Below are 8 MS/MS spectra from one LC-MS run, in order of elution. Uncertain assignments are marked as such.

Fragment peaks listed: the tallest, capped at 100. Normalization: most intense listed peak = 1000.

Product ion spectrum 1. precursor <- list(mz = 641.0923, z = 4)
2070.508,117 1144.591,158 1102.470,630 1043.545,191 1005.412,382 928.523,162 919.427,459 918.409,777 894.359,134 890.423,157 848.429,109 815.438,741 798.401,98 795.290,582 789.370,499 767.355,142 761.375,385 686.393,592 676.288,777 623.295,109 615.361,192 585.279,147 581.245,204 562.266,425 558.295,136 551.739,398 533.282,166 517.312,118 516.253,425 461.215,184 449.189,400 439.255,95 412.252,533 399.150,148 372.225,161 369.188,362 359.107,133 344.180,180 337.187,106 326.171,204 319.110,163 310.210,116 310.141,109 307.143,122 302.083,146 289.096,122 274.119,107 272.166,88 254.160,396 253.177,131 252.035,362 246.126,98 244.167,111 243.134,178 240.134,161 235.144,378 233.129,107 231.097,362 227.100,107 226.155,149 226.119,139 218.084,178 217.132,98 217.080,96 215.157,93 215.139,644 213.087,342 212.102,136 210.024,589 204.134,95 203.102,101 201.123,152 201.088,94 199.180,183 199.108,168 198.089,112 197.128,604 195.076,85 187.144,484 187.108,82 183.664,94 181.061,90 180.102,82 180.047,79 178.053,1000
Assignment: LTELLTYKDSPGVTDLEASRPQK
Match probability: 0.90
Molecular formula: C112H185N29O39
Backbone bonds with an ion: 9 of 22
Peak labels: 372.225 (y3) | 615.361 (y5) | 686.393 (y6) | 815.438 (y7) | 928.523 (y8) | 1043.545 (y9) | 1144.591 (y10) | 215.139 (b2) | 344.180 (b3) | 798.401 (y7-NH3) | 197.128 (b2-H2O) | 326.171 (b3-H2O) | 439.255 (b4-H2O) | 187.144 (a2)

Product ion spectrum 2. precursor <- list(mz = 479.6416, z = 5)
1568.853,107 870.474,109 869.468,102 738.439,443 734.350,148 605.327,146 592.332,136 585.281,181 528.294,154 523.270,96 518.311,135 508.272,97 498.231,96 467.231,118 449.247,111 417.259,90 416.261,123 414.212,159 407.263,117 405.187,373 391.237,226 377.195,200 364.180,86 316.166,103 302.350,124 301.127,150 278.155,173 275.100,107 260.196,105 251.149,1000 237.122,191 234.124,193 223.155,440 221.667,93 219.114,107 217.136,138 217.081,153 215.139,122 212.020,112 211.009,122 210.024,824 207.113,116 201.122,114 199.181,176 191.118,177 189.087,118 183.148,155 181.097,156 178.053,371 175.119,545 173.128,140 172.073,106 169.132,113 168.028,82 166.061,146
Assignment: GNLHYQFASELHQMPIHLMK
Match probability: 0.90
Molecular formula: C108H164N30O28S2
Backbone bonds with an ion: 7 of 19
Peak labels: 278.155 (y2) | 391.237 (y3) | 528.294 (y4) | 738.439 (y6) | 869.468 (y7) | 172.073 (b2) | 585.281 (b5) | 405.187 (b4-NH3) | 870.474 (y7 13C)

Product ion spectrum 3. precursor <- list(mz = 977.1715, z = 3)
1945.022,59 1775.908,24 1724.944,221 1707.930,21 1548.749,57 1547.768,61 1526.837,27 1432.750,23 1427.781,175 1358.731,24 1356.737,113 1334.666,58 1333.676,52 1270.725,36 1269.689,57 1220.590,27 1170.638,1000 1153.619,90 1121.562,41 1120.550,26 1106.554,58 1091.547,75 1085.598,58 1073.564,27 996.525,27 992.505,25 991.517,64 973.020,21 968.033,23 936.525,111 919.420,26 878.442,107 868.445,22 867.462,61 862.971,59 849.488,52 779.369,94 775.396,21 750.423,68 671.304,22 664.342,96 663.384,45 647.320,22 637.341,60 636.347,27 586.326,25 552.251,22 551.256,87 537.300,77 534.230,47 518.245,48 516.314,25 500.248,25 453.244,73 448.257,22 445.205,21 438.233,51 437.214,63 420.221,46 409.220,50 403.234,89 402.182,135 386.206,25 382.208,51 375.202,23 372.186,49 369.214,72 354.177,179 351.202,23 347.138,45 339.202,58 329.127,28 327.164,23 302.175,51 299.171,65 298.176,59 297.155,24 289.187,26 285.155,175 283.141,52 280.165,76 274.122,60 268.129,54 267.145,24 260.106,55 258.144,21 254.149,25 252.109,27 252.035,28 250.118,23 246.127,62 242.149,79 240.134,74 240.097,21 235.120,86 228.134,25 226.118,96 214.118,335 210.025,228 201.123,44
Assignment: NVASVC(cam)LQIGYPTVASVPHSVINGYKR
Match probability: 0.90
Molecular formula: C130H209N37O38S
Backbone bonds with an ion: 15 of 26
Peak labels: 637.341 (y5) | 750.423 (y6) | 849.488 (y7) | 936.525 (y8) | 537.300 (y9^2) | 1170.638 (y10) | 1269.689 (y11) | 1356.737 (y12) | 1427.781 (y13) | 1526.837 (y14) | 1724.944 (y16) | 862.971 (y16^2) | 1945.022 (y18) | 973.020 (y18^2) | 1358.731 (y25^2) | 214.118 (b2) | 285.155 (b3) | 372.186 (b4) | 1153.619 (y10-NH3) | 1707.930 (y16-NH3) | 267.145 (b3-H2O) | 268.129 (b3-NH3) | 354.177 (b4-H2O) | 453.244 (b5-H2O) | 201.123 (internal TV) | 228.134 (internal IN) | 235.120 (internal PH) | 240.134 (internal VAS-H2O) | 242.149 (internal LQ) | 246.127 (internal C(cam)L-CO) | 258.144 (internal VAS) | 260.106 (internal VC(cam)) | 274.122 (internal C(cam)L) | 280.165 (internal PTV-H2O) | 298.176 (internal PTV) | 299.171 (internal QIG) | 329.127 (internal SVC(cam)-H2O) | 347.138 (internal SVC(cam)) | 369.214 (internal PTVA) | 402.182 (internal C(cam)LQ)

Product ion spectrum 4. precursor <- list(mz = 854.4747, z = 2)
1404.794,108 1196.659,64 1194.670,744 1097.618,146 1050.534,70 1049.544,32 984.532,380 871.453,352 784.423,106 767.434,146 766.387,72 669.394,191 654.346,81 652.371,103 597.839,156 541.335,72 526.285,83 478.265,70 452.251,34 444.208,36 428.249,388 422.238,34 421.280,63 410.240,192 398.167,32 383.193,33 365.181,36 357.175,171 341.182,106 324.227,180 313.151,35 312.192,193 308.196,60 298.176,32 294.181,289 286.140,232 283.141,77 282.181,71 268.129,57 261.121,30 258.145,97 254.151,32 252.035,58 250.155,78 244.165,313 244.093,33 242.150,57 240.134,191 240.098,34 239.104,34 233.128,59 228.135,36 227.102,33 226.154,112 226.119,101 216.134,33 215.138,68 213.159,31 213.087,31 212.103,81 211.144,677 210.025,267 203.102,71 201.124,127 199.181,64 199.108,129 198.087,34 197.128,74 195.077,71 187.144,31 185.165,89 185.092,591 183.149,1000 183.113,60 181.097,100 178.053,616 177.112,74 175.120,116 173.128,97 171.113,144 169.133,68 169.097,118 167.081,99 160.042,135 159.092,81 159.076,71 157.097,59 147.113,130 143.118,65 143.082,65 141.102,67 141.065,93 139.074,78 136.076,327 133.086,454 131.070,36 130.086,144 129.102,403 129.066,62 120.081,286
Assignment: TTTPLPLLSDQLPSPK
Match probability: 0.99
Molecular formula: C77H130N18O25
Backbone bonds with an ion: 11 of 15
Peak labels: 147.113 (y1) | 244.165 (y2) | 428.249 (y4) | 541.335 (y5) | 669.394 (y6) | 784.423 (y7) | 871.453 (y8) | 984.532 (y9) | 1097.618 (y10) | 1194.670 (y11) | 597.839 (y11^2) | 203.102 (b2) | 129.102 (y1-H2O) | 130.086 (y1-NH3) | 226.154 (y2-H2O) | 410.240 (y4-H2O) | 652.371 (y6-NH3) | 185.092 (b2-H2O) | 286.140 (b3-H2O) | 383.193 (b4-H2O) | 294.181 (internal TPL-H2O) | 298.176 (internal LPS) | 308.196 (internal PLP) | 312.192 (internal TPL) | 324.227 (internal LPL) | 357.175 (internal DQL) | 421.280 (internal PLPL) | 444.208 (internal LSDQ) | 526.285 (internal PLLSD) | 654.346 (internal PLLSDQ)

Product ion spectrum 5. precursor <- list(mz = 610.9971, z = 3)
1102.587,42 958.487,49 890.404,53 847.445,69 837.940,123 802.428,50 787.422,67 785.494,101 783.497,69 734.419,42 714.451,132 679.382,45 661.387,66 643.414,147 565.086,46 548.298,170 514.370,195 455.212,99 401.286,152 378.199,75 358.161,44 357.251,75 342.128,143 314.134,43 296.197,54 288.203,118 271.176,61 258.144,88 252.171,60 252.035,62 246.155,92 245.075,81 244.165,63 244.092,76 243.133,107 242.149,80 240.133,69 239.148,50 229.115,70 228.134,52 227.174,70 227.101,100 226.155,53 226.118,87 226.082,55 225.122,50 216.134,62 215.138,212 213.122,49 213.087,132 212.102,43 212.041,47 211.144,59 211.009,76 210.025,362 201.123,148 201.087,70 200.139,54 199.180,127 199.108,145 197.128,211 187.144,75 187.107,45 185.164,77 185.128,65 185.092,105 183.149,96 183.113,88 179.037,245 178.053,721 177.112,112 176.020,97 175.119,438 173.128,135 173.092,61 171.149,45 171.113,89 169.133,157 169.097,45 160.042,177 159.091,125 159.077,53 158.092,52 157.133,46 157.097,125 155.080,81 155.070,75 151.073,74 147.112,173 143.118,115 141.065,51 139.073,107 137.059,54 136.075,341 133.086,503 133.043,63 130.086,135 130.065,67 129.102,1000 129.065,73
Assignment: GVTTDRVGMEAAEILLR
Match probability: 0.99
Molecular formula: C77H135N23O26S
Backbone bonds with an ion: 11 of 16
Peak labels: 175.119 (y1) | 288.203 (y2) | 401.286 (y3) | 514.370 (y4) | 643.414 (y5) | 714.451 (y6) | 785.494 (y7) | 1102.587 (y10) | 679.382 (y12^2) | 787.422 (y14^2) | 837.940 (y15^2) | 157.097 (b2) | 258.144 (b3) | 158.092 (y1-NH3) | 271.176 (y2-NH3) | 240.133 (b3-H2O) | 129.102 (a2)

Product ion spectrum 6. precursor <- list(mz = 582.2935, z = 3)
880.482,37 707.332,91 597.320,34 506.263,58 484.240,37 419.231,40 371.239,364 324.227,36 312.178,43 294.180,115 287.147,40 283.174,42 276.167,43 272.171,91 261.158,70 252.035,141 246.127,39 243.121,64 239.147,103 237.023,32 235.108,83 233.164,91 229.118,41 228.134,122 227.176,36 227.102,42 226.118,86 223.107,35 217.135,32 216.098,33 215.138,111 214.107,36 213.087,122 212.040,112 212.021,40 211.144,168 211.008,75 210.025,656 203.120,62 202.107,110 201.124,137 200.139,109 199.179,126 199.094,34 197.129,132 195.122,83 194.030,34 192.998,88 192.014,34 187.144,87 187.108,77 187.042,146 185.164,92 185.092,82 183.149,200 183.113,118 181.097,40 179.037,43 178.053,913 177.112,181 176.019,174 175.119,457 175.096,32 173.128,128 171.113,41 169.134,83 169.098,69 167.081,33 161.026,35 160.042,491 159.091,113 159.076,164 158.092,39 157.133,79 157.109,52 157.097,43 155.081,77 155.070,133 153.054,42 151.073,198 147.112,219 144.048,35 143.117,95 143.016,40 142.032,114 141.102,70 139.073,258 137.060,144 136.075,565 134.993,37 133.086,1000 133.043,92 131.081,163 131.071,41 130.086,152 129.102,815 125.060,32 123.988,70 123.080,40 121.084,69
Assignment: SADPLINLDVSNPDFK
Match probability: 0.90
Molecular formula: C77H121N19O27
Backbone bonds with an ion: 7 of 15
Peak labels: 147.112 (y1) | 294.180 (y2) | 506.263 (y4) | 707.332 (y6) | 159.076 (b2) | 484.240 (b5) | 597.320 (b6) | 129.102 (y1-H2O) | 130.086 (y1-NH3) | 131.081 (a2)

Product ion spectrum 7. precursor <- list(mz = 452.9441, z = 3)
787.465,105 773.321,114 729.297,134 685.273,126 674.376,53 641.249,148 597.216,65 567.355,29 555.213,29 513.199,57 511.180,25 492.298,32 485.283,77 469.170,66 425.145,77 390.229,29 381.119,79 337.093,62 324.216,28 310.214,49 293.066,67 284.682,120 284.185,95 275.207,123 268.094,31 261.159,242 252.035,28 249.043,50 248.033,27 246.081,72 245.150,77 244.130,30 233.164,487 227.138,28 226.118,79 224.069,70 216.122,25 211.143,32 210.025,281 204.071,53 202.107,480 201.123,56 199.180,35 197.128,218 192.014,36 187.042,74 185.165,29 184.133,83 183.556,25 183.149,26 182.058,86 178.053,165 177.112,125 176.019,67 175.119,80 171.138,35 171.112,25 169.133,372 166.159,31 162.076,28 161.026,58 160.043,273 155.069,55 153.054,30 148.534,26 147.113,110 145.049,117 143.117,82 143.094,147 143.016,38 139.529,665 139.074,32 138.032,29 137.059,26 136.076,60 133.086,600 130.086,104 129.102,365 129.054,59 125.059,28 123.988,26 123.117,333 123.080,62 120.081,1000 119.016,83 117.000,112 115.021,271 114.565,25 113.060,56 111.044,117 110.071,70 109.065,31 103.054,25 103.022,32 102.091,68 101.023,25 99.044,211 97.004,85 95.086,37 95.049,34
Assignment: FLIPVLNGLDKK
Match probability: 0.98
Molecular formula: C65H109N15O16
Backbone bonds with an ion: 7 of 11
Peak labels: 147.113 (y1) | 275.207 (y2) | 390.229 (y3) | 674.376 (y6) | 787.465 (y7) | 492.298 (y9^2) | 261.159 (b2) | 129.102 (y1-H2O) | 130.086 (y1-NH3) | 233.164 (a2) | 310.214 (internal IPV) | 120.081 (immonium F)

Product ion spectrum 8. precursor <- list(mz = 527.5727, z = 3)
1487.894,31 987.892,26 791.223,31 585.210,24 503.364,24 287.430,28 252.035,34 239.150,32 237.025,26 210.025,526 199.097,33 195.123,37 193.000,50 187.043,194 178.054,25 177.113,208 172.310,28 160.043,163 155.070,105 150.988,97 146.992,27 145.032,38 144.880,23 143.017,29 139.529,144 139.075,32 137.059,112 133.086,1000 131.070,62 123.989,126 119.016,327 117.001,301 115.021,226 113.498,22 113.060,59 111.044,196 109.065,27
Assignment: not identified

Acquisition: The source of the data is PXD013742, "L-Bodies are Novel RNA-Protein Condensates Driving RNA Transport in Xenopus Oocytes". Source organism: Xenopus laevis. The sample: material: oocyte lysate, cross-linked, size-exclusion void-volume fractions; time: stage II oocyte. The protease used was trypsin. MS instrument: Q Exactive.